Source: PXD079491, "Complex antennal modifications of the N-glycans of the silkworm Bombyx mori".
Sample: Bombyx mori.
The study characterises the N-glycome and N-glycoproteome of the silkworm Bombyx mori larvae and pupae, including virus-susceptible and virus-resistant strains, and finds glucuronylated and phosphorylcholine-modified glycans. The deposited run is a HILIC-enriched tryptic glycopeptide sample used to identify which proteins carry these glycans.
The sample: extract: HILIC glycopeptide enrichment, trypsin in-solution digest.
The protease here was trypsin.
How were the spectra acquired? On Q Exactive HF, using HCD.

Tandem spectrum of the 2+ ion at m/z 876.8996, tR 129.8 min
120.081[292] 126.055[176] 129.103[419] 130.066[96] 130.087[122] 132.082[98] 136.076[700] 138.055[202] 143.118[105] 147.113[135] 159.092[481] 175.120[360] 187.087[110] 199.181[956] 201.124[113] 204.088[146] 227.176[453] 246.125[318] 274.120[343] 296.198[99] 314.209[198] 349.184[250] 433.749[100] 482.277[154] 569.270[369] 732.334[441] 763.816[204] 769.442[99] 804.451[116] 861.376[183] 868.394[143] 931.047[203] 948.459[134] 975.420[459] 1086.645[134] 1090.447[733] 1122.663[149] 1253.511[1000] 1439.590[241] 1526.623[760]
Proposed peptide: LISWYDNEYGYSSR
P(correct): 99%
Other candidates: none
Theoretical neutral mass: 1751.7791 Da
Precursor mass error: +3.2 ppm
Neutral mass: 1751.785 Da
Identified fragments: 175.120 y1 +R, 349.184 y3 +SS, 569.270 y5 +GY, 732.334 y6 +Y, 861.376 y7 +E, 975.420 y8 +N, 1090.447 y9 +D, 1253.511 y10 +Y, 1439.590 y11 +W, 1526.623 y12 +S, 763.816 y12^2, 227.176 b2 +LI, 314.209 b3 +S, 296.198 b3-H2O, 482.277 b4-H2O, 199.181 a2, 868.394 prec-NH3^2, 201.124 int(IS), 246.125 int(SW-CO), 274.120 int(SW), 136.076 Imm-Y, 159.092 Imm-W